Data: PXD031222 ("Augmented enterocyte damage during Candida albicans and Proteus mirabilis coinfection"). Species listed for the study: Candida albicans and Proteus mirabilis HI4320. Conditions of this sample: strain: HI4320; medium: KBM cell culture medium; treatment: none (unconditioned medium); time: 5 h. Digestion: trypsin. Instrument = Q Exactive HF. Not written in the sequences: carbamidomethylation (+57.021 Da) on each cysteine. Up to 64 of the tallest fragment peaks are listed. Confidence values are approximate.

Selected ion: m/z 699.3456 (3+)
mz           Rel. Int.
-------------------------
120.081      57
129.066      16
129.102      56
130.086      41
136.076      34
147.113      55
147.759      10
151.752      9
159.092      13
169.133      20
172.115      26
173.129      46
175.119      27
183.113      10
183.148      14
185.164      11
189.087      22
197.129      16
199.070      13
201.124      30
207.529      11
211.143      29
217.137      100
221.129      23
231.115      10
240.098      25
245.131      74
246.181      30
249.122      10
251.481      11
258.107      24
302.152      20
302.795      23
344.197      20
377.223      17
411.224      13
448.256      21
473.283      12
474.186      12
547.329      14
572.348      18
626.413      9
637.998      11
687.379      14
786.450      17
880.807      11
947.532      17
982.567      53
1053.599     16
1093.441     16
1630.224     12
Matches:
#1 ISEQEYFDHGVLMVAMVK: 0.90
Error: +1.5 ppm | Intensity explained: 38% | Protein match: Ketol-acid reductoisomerase (NADP(+)) (ilvC, B4F1U6) | Protein positions: 349-366 | Organism: Proteus mirabilis | Order taken from the database: I1-S2, E3-H9, G10-M13
What each peak is: 120.081 [F immonium], 129.102 [y1-18], 147.113 [y1], 173.129 [a2], 130.086 [y1-17], 136.076 [Y immonium], 246.181 [y2], 201.124 [b2], 448.256 [y4], 302.152 [internal-MVA], 377.223 [y3], 947.532 [y9], 547.329 [y5], 474.186 [internal-SEQE], 183.113 [b2-18]
Likely interfering peptide: MIVAPVVDVLQGR (2+), giving 175.119 [y1], 245.131 [b2], 344.197 [b3], 473.283 [y4], 572.348 [y5], 687.379 [y6], 786.450 [y7], 982.567 [y9], 1053.599 [y10]